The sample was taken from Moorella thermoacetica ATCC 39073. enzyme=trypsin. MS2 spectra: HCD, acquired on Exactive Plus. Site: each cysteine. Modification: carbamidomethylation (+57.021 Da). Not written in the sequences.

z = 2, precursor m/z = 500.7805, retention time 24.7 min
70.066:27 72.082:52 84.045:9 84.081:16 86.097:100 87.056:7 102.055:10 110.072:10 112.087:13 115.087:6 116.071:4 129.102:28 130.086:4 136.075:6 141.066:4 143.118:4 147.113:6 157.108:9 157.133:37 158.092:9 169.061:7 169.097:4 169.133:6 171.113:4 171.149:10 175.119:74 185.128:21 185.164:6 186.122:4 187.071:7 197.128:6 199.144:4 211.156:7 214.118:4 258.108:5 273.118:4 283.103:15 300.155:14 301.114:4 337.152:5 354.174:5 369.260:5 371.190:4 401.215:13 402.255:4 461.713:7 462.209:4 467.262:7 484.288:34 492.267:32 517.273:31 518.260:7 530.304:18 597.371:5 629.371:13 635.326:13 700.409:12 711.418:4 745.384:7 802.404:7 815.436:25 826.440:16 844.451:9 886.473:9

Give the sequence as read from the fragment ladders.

The precursor, m/z 500.7805 with charge state 2+, has neutral mass 999.546 Da.

y series read C-terminus first; origin at water plus a proton (19.018):
y1 175.119: +156.101 = R
y? 517.273: +342.154 = a stretch that the mass alone does not identify
y? 745.384: +228.111 = a mass that would fit D + L/I, or E + V, or M + P
y? 844.451: +99.067 = V
From the last y ion to the whole peptide (MH+): 156.10 = R

b ladder, read from the N-terminal end, beginning with a proton (1.007):
b? 369.260: +368.253 = a stretch that the mass alone does not identify
b? 484.288: +115.028 = D
b? 597.371: +113.083 = L/I
b? 711.418: +114.047 = N
b? 826.440: +115.022 = D
Step from the final b ion to the whole peptide (MH+ - H2O): 156.10 = R

Across the two ladders, b 369.260 to the complement of y 745.384: 113.08 = L/I

The matched peptide reads RVIDLNDR and has a calculated mass of 999.546 Da. Caveat: nothing in these steps tells L from I.

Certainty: 99%
Peaks accounted for:
175.12 y1 +R
517.27 y4 +LND
745.38 y6 +ID
844.45 y7 +V
369.26 b3 +RVI
484.29 b4 +D
597.37 b5 +L
711.42 b6 +N
826.44 b7 +D
157.11 y1-H2O
158.09 y1-NH3
273.12 y2-NH3
467.26 b4-NH3
492.27 parent-NH3^2+
72.08 immonium V
86.10 immonium L/I
87.06 immonium N
112.09 immonium R-NH3